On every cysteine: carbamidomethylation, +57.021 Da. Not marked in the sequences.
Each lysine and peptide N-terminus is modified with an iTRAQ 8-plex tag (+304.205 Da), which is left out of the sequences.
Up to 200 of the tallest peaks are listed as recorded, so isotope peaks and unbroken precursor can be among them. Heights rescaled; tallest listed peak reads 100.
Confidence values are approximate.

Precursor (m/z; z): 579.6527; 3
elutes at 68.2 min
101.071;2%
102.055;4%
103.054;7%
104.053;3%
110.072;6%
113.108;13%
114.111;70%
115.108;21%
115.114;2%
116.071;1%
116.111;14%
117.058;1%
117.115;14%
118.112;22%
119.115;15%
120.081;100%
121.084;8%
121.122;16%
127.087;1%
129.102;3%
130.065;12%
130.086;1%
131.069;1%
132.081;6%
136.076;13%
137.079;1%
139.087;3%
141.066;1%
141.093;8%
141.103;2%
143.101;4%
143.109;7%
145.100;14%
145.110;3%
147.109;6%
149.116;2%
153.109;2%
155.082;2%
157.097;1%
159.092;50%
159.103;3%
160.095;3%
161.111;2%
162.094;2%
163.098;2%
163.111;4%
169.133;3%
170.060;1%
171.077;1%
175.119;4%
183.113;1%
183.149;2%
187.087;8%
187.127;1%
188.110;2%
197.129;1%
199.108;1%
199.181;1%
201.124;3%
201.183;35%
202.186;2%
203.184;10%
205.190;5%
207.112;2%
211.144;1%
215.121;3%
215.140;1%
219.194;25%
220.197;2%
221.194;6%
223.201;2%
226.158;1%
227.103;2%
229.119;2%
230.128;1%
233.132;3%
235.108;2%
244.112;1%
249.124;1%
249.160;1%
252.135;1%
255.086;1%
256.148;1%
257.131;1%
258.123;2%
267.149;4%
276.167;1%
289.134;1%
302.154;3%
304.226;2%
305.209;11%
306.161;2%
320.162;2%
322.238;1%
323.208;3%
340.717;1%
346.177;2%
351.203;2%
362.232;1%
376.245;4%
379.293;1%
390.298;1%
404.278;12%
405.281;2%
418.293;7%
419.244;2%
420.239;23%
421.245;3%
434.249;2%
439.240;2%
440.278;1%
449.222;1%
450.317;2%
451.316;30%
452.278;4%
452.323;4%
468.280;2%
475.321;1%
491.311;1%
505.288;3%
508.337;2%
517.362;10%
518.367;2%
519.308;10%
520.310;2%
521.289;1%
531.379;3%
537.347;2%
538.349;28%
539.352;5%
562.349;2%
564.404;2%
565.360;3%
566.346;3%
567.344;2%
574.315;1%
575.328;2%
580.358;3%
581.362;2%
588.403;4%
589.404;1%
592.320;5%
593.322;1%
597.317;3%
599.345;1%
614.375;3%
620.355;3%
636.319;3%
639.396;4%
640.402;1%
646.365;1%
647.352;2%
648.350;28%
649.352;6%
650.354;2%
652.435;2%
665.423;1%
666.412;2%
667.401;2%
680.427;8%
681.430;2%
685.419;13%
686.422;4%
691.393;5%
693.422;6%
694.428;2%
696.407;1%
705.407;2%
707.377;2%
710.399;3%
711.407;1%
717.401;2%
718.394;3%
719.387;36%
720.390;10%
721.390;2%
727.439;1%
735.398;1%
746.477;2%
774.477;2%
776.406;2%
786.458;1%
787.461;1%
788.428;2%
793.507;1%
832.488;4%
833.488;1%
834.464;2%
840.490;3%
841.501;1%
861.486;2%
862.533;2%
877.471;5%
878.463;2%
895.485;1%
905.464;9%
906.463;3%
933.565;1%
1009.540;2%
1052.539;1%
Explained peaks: 451.316 y1 +K, 538.349 y2 +S, 685.419 y3 +F, 832.488 y4 +F, 420.239 b1 +D, 519.308 b2 +V, 648.350 b3 +E, 719.387 b4 +A, 905.464 b5 +W, 1052.539 b6 +F, 667.401 y3-H2O, 491.311 a2, 620.355 a3, 691.393 a4, 877.471 a5, 102.055 immonium E, 159.092 immonium W, 113.108 tag reporter, 114.111 tag reporter, 115.108 tag reporter, 115.114 tag reporter, 116.111 tag reporter, 117.115 tag reporter, 118.112 tag reporter, 119.115 tag reporter, 121.122 tag reporter, 160.095 immonium W isotope, 421.245 b1 isotope, 452.323 y1 isotope, 520.310 b2 isotope, 539.352 y2 isotope, 649.352 b3 isotope, 650.354 b3 2nd isotope, 686.422 y3 isotope, 720.390 b4 isotope, 721.390 b4 2nd isotope, 833.488 y4 isotope, 906.463 b5 isotope
Candidate: DVEAWFFSK (confidence 0.99)
Formula: C69[13C]14H121N17[15N]2O21 | Precursor mass error: -1.8 ppm | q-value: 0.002 | Source protein: Keratin, type I cytoskeletal 15 (KRT15, P19012) | Location: 292-300 | Organism: Homo sapiens | Stretches of unproven order: none

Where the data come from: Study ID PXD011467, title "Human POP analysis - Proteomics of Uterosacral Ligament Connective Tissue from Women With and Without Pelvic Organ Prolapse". Biological source: Homo sapiens. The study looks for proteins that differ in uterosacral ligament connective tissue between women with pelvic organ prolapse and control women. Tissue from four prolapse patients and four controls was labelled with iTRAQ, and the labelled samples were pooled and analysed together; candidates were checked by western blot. Tissue ground in liquid nitrogen, extracted in SDS/DTT/Tris buffer at 95 °C with sonication, tryptic digestion, iTRAQ labelling, LC-MS/MS on a Q Exactive. Sample conditions: material: uterosacral ligament connective tissue. Digestion was done with trypsin. For these measurements the instrument was Q Exactive.